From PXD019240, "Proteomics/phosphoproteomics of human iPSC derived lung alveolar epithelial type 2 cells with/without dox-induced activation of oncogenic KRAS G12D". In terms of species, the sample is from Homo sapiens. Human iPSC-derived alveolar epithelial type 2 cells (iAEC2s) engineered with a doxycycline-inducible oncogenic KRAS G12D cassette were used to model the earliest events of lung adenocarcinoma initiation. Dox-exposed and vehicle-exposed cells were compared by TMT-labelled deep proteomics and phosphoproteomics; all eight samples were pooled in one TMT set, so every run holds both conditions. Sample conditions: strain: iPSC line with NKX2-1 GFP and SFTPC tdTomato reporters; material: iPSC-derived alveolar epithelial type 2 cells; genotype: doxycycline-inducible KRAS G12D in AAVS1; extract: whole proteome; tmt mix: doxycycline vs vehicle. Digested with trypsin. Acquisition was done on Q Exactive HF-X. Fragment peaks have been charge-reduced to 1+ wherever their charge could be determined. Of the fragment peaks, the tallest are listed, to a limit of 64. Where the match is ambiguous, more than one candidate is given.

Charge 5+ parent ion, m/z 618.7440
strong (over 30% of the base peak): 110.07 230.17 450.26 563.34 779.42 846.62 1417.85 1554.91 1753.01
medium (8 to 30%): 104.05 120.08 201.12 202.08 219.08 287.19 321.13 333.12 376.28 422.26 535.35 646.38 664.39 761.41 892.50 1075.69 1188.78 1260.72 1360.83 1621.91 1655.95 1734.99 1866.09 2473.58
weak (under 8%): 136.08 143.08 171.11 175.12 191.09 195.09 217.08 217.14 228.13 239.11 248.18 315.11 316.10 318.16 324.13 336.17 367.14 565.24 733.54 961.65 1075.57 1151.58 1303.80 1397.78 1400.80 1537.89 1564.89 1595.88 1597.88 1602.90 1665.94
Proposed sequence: [+229.1629]-GYLTDLNSMIPTHGGDINDIK[+229.1629]K[+229.1629]
Est. probability: 99%
Alternatives: -
Calculated mass: 3088.6836 Da; Error: +0.0 ppm; Share of listed intensity explained: 86%; Bond coverage: 19 of 21; Protein: Pre-mRNA-processing factor 6 (PRPF6, O94906); Taxon: Homo sapiens; Stretches of unproven order: N7-M9
Fragment ions:
ion	m/z
y1	376.28
y2	733.54
y3	846.62
y4	961.65
y5	1075.69
y6	1188.78
y7	1303.80
y8	1360.83
y9	1417.85
y10	1554.91
y11	1655.95
y12	1753.01
y13	1866.09
b1	287.19
b2	450.26
b3	563.34
b4	664.39
b5	779.42
b6	892.50
y10-NH3	1537.89
y12-H2O	1734.99
b4-H2O	646.38
b5-H2O	761.41
b8-H2O	1075.57
a2	422.26
a3	535.35
int. SM-CO	191.09
int. HG	195.09
int. NS	202.08
int. TD	217.08
int. SM	219.08
int. LN	228.13
int. TH	239.11
int. NSM-H2O	315.11
int. PTH-H2O	318.16
int. NSM	333.12
int. PTH	336.17
int. HGGD	367.14
int. PTHGGD	565.24
imm(M)	104.05
imm(H)	110.07
imm(Y)	136.08
cleaved tag	230.17